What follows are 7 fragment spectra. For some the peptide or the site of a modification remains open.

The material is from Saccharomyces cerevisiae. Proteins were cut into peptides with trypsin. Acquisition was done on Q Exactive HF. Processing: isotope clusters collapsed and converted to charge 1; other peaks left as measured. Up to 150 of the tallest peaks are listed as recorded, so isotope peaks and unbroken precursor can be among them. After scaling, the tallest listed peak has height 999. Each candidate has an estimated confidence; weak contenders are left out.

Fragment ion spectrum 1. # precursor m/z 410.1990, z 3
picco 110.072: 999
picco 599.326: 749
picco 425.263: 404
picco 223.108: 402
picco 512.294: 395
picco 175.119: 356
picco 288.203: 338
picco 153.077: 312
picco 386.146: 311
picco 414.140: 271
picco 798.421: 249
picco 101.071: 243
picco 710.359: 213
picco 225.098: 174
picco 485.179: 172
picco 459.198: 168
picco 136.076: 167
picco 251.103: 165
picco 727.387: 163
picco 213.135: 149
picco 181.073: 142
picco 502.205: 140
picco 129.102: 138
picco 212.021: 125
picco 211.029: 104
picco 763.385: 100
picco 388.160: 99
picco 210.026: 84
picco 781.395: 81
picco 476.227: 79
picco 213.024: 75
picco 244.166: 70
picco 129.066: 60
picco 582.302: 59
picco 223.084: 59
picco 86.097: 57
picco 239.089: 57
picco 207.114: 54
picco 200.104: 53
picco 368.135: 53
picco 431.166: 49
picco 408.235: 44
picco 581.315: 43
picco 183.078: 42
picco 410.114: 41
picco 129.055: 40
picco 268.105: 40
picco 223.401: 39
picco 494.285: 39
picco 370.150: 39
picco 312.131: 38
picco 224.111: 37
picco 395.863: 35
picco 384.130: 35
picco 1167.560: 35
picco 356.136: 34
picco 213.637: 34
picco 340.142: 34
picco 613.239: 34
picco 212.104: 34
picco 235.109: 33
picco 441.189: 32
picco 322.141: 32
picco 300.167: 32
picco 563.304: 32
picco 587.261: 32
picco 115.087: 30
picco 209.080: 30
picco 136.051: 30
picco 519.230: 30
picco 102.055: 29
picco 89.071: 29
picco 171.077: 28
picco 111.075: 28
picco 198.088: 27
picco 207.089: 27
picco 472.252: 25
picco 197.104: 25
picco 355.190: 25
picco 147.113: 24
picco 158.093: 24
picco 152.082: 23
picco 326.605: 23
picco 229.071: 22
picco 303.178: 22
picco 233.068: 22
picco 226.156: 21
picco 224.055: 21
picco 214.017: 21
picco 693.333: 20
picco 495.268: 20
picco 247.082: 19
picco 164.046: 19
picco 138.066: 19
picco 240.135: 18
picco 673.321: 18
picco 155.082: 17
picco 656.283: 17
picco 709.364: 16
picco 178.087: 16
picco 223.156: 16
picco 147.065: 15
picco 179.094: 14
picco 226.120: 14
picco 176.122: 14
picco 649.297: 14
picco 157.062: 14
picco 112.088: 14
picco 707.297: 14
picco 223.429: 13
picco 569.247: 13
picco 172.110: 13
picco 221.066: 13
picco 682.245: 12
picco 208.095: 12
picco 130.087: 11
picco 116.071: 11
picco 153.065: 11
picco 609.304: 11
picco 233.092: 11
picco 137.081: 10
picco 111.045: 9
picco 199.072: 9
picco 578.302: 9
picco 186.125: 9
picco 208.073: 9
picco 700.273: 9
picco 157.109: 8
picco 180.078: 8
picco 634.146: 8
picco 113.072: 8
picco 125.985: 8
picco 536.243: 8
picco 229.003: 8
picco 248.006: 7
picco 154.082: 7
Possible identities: {"[Carbamyl]-HSYAQSSHIR": 0.85}
Error: +0.6 ppm; Bond coverage: 9 of 9
Annotation:
mz,ion
86.097,immonium L/I
101.071,immonium Q
110.072,immonium H
111.075,immonium H M+1
112.088,immonium R-NH3
136.076,immonium Y
137.081,immonium Y M+1
153.077,a1
154.082,a1 M+1
157.109,y1-H2O
158.093,y1-NH3
172.110,int AQ-CO
175.119,y1
176.122,y1 M+1
181.073,b1
197.104,int SH-CO
200.104,int AQ
207.089,int SH-H2O
207.114,int YA-CO
213.135,y3(2+)
213.637,y3(2+) M+1
223.108,int SY-CO
225.098,int SH
233.092,int SY-H2O
235.109,int YA
251.103,int SY
268.105,b2
288.203,y2
300.167,y5(2+)
312.131,int SSH
322.141,int SYA
355.190,y6-H2O(2+)
408.235,y3-NH3
425.263,y3
431.166,b3
494.285,y4-H2O
495.268,y4-NH3
502.205,b4
512.294,y4
519.230,b9-NH3(2+)
581.315,y5-H2O
582.302,y5-NH3
599.326,y5
613.239,b5-NH3
700.273,b6-NH3
710.359,y6-NH3
727.387,y6
781.395,y7-NH3
798.421,y7

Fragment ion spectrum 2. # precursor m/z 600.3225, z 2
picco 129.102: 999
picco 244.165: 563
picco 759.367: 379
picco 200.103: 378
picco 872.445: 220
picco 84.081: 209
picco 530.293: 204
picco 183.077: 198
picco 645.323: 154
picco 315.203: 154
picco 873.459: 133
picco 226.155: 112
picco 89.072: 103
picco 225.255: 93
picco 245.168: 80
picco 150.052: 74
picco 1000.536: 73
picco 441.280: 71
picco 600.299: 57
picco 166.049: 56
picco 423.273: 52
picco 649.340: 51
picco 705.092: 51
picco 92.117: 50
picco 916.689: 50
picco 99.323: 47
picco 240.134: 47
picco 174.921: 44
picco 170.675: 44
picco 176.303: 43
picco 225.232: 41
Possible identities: {"AQKLNDSQAPK": 0.99}
Error: -0.1 ppm; Bond coverage: 7 of 10
Annotation:
mz,ion
84.081,immonium K-NH3
129.102,y1-H2O
183.077,b2-NH3
200.103,b2
226.155,y2-H2O
244.165,y2
245.168,y2 M+1
315.203,y3
423.273,b4-H2O
441.280,b4
530.293,y5
645.323,y6
759.367,y7
872.445,y8
1000.536,y9

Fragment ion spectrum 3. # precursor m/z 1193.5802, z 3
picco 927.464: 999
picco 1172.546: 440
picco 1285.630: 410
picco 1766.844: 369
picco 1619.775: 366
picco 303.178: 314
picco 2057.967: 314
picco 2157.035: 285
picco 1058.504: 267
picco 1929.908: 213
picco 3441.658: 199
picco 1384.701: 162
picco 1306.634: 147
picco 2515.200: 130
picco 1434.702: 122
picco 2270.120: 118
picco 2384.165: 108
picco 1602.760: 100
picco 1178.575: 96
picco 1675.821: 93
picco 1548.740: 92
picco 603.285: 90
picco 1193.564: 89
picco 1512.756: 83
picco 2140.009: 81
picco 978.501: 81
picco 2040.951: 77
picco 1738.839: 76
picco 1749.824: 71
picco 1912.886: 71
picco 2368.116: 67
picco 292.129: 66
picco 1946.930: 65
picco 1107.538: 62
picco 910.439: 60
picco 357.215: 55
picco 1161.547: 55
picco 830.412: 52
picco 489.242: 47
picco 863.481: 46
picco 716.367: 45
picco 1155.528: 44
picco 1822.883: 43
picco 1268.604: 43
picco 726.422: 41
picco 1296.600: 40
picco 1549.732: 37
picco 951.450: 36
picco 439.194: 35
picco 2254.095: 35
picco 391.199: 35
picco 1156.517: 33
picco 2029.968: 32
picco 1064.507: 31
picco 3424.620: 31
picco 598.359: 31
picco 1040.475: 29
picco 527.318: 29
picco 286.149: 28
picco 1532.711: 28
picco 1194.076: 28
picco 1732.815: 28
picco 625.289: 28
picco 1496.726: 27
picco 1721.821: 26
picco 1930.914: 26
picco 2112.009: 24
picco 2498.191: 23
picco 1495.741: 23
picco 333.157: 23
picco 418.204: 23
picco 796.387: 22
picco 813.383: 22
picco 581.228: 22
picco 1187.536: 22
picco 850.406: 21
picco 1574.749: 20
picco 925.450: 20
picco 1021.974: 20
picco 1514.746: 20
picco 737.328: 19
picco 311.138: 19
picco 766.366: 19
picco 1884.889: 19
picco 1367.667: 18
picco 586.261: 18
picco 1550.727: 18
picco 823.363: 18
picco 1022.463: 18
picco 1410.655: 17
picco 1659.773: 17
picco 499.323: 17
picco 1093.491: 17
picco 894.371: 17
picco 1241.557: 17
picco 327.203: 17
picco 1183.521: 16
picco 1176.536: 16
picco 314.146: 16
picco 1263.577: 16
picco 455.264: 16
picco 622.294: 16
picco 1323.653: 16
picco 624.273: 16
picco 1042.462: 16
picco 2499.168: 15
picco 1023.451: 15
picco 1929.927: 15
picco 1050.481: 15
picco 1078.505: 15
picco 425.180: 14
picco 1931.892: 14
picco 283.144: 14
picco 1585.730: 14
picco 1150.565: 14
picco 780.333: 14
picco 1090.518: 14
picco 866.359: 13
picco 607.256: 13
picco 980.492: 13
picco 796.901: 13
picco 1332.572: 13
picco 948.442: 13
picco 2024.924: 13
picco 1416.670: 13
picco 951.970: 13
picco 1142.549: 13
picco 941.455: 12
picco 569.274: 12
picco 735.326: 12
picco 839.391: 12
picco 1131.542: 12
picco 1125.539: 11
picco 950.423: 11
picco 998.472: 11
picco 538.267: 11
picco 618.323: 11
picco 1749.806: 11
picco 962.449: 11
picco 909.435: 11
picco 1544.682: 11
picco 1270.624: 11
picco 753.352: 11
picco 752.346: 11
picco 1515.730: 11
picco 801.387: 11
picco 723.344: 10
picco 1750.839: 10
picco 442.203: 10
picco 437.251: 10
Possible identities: no peptide assigned

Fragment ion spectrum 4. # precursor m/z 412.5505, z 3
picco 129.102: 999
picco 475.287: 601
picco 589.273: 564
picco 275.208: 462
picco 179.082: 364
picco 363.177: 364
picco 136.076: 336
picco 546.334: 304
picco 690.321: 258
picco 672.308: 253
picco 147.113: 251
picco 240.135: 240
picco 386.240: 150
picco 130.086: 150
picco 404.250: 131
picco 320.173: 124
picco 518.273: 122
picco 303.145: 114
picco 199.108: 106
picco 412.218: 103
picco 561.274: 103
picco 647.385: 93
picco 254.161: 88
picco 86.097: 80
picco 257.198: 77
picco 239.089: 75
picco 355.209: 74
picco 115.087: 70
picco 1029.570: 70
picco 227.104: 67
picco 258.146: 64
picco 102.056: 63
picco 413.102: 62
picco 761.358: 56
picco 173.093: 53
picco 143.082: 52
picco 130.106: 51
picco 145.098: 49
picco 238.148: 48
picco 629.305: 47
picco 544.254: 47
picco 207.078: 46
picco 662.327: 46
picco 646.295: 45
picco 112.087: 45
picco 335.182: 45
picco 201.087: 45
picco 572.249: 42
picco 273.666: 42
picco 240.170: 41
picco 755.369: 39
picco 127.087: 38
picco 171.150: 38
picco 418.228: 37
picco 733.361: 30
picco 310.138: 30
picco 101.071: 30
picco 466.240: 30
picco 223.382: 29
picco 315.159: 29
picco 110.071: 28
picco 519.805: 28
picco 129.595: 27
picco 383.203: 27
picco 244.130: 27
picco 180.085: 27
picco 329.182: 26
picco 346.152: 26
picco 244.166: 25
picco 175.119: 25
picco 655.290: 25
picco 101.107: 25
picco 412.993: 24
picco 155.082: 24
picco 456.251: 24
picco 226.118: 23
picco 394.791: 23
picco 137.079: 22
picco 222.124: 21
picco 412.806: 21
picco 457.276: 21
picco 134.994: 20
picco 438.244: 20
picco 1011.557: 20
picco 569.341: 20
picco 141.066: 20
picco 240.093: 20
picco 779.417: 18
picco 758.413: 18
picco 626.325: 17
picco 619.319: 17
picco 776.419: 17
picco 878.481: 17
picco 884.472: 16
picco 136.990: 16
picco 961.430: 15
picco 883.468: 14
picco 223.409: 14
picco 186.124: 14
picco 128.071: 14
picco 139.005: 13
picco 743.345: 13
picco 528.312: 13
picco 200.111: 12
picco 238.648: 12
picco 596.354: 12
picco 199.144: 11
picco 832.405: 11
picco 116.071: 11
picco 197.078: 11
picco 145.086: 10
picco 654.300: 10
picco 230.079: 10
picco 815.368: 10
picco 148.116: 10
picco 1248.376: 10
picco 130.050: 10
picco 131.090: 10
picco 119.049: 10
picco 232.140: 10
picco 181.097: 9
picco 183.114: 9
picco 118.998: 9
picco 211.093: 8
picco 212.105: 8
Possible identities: {"[Carbamyl]-YRPETAAEKK": 0.90}
Error: -0.8 ppm; Bond coverage: 9 of 9
Annotation:
mz,ion
101.107,immonium K
102.056,immonium E
112.087,immonium R-NH3
115.087,int AA-CO
129.102,y1-H2O
129.595,y2-NH3(2+)
130.086,y1-NH3
131.090,y1-NH3 M+1
136.076,immonium Y
137.079,immonium Y M+1
143.082,int AA
145.098,int TA-CO
147.113,y1
148.116,y1 M+1
155.082,int TA-H2O
173.093,int TA
179.082,a1
180.085,a1 M+1
199.108,int PE-CO
200.111,int PE-CO M+1
201.087,int AE
207.078,b1
226.118,int TAA-H2O
227.104,int PE
238.148,y4(2+)
238.648,y4(2+) M+1
240.135,int EK-H2O
244.130,int TAA
254.161,int RP
257.198,y2-H2O
258.146,int EK
273.666,y5(2+)
275.208,y2
329.182,int AEK
335.182,a2
346.152,b2-NH3
363.177,b2
383.203,int RPE
386.240,y3-H2O
404.250,y3
457.276,y4-H2O
475.287,y4
528.312,y5-H2O
572.249,b4-NH3
589.273,b4
662.327,a5
672.308,b5-H2O
690.321,b5
733.361,a6
743.345,b6-H2O
761.358,b6
776.419,y7
815.368,b7-NH3
961.430,b8
1011.557,y9-H2O
1029.570,y9

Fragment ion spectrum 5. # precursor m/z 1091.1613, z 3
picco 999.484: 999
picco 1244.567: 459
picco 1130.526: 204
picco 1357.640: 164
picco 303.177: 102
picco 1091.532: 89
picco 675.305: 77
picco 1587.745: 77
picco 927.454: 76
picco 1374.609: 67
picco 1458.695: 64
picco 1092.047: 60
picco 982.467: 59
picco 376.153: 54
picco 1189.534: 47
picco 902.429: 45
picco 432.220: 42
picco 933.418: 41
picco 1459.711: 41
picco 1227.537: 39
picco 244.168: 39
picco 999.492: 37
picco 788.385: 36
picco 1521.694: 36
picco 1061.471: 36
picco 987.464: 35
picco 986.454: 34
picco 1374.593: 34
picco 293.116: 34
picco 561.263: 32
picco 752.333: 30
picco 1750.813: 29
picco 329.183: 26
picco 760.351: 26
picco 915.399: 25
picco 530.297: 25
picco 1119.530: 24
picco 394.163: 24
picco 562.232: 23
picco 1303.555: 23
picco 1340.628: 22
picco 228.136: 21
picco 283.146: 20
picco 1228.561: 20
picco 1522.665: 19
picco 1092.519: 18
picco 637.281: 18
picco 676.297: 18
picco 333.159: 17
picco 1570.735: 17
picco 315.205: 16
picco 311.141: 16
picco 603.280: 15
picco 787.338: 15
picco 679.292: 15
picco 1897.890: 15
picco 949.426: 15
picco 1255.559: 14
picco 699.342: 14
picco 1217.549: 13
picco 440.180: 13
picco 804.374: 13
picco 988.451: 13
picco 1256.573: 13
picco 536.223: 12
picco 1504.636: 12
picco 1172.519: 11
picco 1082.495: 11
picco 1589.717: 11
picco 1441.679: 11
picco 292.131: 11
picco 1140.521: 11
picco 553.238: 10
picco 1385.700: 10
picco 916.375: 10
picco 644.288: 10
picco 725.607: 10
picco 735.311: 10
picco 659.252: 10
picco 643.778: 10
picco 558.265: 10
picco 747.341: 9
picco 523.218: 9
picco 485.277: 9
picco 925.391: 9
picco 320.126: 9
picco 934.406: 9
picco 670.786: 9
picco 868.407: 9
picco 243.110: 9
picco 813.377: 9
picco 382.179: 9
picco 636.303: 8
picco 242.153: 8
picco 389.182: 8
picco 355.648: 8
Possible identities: {"ADNNFNKEQQNAFYETLNMPNLNEEQR": 0.75}
Annotation:
mz,ion
228.136,int LN
243.110,int QN
283.146,int FY-CO
293.116,int YE
303.177,y2
311.141,int FY
329.183,int TLN
376.153,int YET-H2O
382.179,int AFY
394.163,int YET
432.220,y3
440.180,int FYE
561.263,y4
562.232,b5
643.778,b11-NH3(2+)
659.252,b6-NH3
675.305,y5
679.292,b12-NH3(2+)
752.333,b13-H2O(2+)
787.338,b7-NH3
788.385,y6
804.374,b7
902.429,y7
915.399,b8-H2O
916.375,b8-NH3
933.418,b8
949.426,y15(2+)
982.467,y8-NH3
999.484,y8
1061.471,b9
1130.526,y9
1172.519,b10-NH3
1189.534,b10
1227.537,y10-NH3
1244.567,y10
1303.555,b11
1340.628,y11-NH3
1357.640,y11
1374.609,b12
1441.679,y12-NH3
1458.695,y12
1504.636,b13-NH3
1521.694,b13
1570.735,y13-NH3
1587.745,y13
1750.813,y14
1897.890,y15

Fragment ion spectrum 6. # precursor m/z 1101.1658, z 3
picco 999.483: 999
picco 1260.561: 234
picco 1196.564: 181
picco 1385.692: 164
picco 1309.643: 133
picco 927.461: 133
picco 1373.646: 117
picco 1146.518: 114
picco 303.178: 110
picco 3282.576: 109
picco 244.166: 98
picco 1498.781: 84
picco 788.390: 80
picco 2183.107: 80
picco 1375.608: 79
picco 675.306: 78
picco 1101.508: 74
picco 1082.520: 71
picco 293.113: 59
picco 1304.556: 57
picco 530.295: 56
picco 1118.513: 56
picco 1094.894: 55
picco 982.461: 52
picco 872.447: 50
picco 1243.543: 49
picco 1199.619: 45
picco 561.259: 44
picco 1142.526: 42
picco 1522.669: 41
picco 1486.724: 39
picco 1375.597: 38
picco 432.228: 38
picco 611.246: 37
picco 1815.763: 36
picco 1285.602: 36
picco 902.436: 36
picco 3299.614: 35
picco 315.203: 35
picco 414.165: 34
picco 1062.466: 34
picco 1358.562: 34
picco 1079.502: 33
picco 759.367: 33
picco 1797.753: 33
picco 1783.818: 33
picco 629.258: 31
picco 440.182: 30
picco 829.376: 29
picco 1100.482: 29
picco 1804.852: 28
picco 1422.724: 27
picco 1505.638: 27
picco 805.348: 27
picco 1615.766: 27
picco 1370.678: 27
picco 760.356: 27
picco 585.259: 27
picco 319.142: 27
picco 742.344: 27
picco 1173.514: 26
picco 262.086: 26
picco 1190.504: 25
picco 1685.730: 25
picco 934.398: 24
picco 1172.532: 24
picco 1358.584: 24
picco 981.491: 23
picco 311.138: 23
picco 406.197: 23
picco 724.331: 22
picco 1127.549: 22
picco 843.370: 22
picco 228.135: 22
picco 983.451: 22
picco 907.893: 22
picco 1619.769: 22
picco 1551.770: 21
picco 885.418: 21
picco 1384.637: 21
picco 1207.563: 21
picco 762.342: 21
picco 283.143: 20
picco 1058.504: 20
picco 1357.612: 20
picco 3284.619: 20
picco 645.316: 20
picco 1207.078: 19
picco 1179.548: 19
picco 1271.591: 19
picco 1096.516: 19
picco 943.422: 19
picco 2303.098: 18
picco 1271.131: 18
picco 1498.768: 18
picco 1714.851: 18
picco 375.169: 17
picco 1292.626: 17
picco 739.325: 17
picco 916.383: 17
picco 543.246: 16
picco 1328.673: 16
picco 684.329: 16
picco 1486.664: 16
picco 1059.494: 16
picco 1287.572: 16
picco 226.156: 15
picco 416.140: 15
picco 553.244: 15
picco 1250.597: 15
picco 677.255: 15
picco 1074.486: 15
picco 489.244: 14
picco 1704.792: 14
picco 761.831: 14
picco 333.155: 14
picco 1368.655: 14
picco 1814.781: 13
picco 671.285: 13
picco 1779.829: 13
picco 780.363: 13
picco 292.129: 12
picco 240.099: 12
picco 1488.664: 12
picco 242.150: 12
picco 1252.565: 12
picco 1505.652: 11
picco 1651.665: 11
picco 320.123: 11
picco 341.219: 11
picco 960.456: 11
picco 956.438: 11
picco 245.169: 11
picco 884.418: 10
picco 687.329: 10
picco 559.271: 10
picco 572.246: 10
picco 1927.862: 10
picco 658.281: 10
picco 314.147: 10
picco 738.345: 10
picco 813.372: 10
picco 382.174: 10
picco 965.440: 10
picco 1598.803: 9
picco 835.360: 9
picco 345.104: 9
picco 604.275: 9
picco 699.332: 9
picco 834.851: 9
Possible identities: {"ADN[Deamidated]NFNKEQQNAFYEILNM[Oxidation]PNLNEEQR with an M+1 precursor": 0.90}
Bond coverage: 21 of 26
Annotation:
mz,ion
228.135,int LN
262.086,int NM[Oxidation]
283.143,int FY-CO
293.113,int YE
303.178,y2
311.138,int FY
314.147,int QNA
333.155,int NAF
341.219,int ILN
345.104,int DN[Deamidated]N
375.169,int LNM[Oxidation]
382.174,int AFY
406.197,int YEI
416.140,b4
432.228,y3
440.182,int FYE
543.246,y4-H2O
561.259,y4
658.281,y5-NH3
675.306,y5
677.255,b6
687.329,y11(2+)
761.831,b13(2+)
788.390,y6
805.348,b7
834.851,b14-NH3(2+)
835.360,b14-NH3(2+) M+1
843.370,b14(2+)
884.418,y7-H2O
885.418,y7-NH3
902.436,y7
907.893,b15(2+)
916.383,b8-H2O
934.398,b8
981.491,y8-H2O
982.461,y8-NH3
999.483,y8
1062.466,b9
1079.502,p-CH4SO(3+)
1082.520,y9-CH4SO
1146.518,y9
1190.504,b10
1196.564,y10-CH4SO
1243.543,y10-NH3
1260.561,y10
1304.556,b11
1309.643,y11-CH4SO
1358.562,b12-NH3
1373.646,y11
1375.597,b12
1486.724,y12
1505.638,b13-NH3
1522.669,b13
1551.770,y13-CH4SO
1615.766,y13
1685.730,b14
1714.851,y14-CH4SO
1797.753,b15-NH3
1814.781,b15
1927.862,b16
2303.098,y19-CH4SO

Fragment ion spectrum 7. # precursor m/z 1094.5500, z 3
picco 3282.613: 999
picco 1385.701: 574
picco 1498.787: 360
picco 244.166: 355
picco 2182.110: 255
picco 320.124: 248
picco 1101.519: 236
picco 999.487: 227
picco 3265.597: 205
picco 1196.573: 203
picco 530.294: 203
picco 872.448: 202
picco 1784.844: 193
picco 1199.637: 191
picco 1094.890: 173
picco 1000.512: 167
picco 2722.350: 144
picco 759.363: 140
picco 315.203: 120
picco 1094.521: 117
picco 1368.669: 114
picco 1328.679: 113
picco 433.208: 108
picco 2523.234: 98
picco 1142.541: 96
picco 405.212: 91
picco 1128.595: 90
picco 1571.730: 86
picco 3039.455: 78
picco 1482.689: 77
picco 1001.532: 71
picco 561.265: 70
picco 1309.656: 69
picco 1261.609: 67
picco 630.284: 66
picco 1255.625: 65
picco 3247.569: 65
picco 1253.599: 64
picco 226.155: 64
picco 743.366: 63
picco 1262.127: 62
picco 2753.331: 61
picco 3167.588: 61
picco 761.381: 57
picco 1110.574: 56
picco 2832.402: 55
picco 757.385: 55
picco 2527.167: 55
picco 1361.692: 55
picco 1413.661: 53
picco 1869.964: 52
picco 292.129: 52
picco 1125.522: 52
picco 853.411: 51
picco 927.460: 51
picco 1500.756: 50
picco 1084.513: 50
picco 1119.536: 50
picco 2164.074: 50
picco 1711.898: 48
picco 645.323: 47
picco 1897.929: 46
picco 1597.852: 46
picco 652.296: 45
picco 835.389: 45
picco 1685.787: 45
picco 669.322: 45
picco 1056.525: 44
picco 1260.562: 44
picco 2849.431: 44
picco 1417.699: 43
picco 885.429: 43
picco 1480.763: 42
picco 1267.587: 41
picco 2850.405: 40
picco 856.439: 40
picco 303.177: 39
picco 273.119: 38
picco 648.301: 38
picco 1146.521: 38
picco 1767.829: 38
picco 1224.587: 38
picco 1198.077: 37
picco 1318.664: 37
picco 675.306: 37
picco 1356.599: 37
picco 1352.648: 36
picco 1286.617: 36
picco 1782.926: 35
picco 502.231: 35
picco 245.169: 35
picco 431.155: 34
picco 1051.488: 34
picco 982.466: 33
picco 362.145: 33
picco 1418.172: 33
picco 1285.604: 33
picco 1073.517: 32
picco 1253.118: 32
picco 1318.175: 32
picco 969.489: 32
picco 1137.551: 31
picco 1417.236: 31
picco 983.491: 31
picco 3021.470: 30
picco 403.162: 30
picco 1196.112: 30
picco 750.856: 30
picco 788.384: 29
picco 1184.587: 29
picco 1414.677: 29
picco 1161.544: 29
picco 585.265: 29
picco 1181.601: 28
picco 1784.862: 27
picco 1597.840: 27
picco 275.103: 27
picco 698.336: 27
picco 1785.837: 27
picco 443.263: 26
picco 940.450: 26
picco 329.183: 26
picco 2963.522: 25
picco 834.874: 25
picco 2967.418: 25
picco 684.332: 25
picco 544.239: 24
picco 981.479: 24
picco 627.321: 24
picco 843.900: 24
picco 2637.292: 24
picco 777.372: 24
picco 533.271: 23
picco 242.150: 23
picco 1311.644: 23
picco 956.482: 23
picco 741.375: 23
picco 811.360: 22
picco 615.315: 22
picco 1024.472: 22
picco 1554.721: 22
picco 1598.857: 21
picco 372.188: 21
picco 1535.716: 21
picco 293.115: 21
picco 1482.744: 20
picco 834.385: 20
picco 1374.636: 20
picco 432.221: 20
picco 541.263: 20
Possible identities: {"NGFIQSLKD[Dehydrated]DPSQSANVLGEAQKLNDSQAPK": 0.10, "NGFIQSLKDD[Dehydrated]PSQSANVLGEAQKLNDSQAPK": 0.10, "NGFIQSLKDDPSQS[Dehydrated]ANVLGEAQKLNDSQAPK": 0.05, "NGFIQSLKDDPS[Dehydrated]QSANVLGEAQKLNDSQAPK": 0.05}
Annotation (best match):
mz,ion
226.155,y2-H2O
242.150,int IQ
244.166,y2
245.169,y2 M+1
273.119,int SAN
315.203,y3
329.183,int IQS
372.188,int SANV
432.221,b4
443.263,y4
530.294,y5
585.265,int PSQSAN
630.284,b6-NH3
645.323,y6
698.336,b13-NH3(2+)
741.375,y14-NH3(2+)
743.366,b7-NH3
759.363,y7
777.372,b15-NH3(2+)
834.385,b16-NH3(2+)
872.448,y8
1128.595,y10
1199.637,y11
1267.587,b12-NH3
1309.656,y25-NH3(2+)
1311.644,y12-NH3
1318.175,y25(2+)
1328.679,y12
1361.692,y26(2+)
1368.669,y13-NH3
1385.701,y13
1480.763,y14-H2O
1482.689,b14-NH3
1498.787,y14
1597.852,y15
1598.857,y15 M+1
1711.898,y16
1782.926,y17
1869.964,y18
2182.110,y21
2722.350,y26
2832.402,y27-H2O
2963.522,y28
2967.418,b28
3021.470,b29-NH3
3167.588,y30